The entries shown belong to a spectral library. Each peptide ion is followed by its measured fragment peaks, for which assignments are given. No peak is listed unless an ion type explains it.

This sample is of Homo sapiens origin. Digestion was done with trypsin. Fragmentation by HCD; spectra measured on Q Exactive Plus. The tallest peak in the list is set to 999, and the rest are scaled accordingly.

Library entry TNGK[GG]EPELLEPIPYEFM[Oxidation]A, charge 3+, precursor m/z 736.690
173.0919 62 y2-CH4SO
188.1035 55 a2
216.0981 999 b2
237.0905 112 y2
340.1870 87 internal PEL
384.1586 66 y3
390.1662 226 internal PYE
515.2552 44 b4
537.2366 75 internal PYEF
600.3035 50 internal PIPYE
644.3015 63 b5
709.3166 71 y6-CH4SO
718.3704 44 b12++
747.3708 43 internal PIPYEF
773.3166 189 y6
870.4109 46 b7
966.4625 43 b8-NH3
983.4731 146 b8
1225.6118 41 b10
Estimated probability: 99%